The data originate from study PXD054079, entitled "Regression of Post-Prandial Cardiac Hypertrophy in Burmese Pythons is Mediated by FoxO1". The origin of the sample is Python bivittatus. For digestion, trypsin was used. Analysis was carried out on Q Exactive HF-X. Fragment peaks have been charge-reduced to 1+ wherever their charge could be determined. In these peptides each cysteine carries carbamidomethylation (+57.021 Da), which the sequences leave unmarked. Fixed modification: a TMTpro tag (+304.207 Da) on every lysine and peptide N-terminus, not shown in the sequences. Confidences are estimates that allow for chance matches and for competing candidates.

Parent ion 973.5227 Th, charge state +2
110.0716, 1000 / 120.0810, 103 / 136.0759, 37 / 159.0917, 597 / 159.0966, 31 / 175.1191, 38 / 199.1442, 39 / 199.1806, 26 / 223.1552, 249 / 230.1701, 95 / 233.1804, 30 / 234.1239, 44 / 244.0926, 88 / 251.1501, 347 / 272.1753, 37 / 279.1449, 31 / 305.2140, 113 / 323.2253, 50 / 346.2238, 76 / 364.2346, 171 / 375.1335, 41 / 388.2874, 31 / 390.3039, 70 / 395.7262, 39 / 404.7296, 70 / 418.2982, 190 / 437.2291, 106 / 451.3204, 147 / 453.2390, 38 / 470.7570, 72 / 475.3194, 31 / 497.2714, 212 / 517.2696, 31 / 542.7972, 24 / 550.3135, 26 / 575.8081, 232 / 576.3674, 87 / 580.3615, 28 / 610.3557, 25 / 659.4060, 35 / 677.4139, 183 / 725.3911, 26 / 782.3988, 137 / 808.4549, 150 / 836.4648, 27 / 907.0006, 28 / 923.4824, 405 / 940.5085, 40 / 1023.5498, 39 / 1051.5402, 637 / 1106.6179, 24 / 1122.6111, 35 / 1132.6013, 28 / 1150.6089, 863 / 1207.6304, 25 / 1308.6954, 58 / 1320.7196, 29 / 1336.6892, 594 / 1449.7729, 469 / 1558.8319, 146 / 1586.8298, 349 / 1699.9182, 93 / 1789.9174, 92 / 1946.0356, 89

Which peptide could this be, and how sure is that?
IGTTMDQVWLHILD
Confidence: 99%
Other candidates: n/a

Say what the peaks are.
110.0716: imm(H), 159.0917: imm(W), 223.1552: internal-LH-28, 244.0926: internal-DQ, 251.1501: internal-LH, 305.2140: tag ion, 364.2346: internal-LHI, 375.1335: internal-MDQ, 390.3039: a1, 418.2982: b1, 437.2291: internal-WLH, 475.3194: b2, 497.2714: y4, 550.3135: internal-WLHI, 576.3674: b3, 610.3557: y5, 659.4060: b4-18, 677.4139: b4, 808.4549: b5, 907.0006: b13^2, 923.4824: b6, 1023.5498: a7, 1051.5402: b7, 1122.6111: a8, 1132.6013: b8-18, 1150.6089: b8, 1308.6954: a9, 1336.6892: b9, 1449.7729: b10, 1558.8319: a11, 1586.8298: b11, 1699.9182: b12, 1946.0356: precursor

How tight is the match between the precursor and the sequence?
The calculated m/z is 973.5225, so the error is +0.2 ppm.

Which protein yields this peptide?
Myomesin-3 (MYOM3, A0A9F2N3M7), residues 1251 to 1264.